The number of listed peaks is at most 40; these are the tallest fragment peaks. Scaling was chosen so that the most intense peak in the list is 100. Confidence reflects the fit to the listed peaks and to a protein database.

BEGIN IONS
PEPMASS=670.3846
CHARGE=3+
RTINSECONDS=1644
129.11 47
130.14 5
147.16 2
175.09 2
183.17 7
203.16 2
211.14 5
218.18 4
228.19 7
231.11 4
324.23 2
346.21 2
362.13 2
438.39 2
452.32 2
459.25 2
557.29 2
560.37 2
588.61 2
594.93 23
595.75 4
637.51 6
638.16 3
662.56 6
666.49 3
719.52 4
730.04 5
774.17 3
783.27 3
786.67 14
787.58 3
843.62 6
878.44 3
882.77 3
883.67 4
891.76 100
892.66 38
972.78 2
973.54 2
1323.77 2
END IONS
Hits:
1. VKPLLQVTRQEEELQAK | 99%
Modified residues: none
Intensity explained: 66%
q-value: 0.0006
Measured neutral mass: 2008.132 Da
Order taken from the database: P3-L4, Q6-E13
Marked peaks: [(147.16, "y1"), (218.18, "y2"), (346.21, "y3"), (459.25, "y4"), (730.04, "y12++"), (786.67, "y13++"), (891.76, "y15++"), (594.93, "y15+++"), (637.51, "y16+++"), (228.19, "b2"), (438.39, "b4"), (129.11, "y1-H2O"), (211.14, "b2-NH3"), (662.56, "b6-NH3")]

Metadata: Sample: Mus musculus. Recorded for this sample: strain: TX1072 female embryonic stem cell line or derived clone; material: embryonic stem cell nuclear extract; extract: anti-FLAG immunoprecipitation, on-bead digest. Enzyme used for proteolysis: trypsin. Data were collected with HCD fragmentation on Orbitrap Fusion. Fragment masses are of low resolution, good to about 0.5 m/z.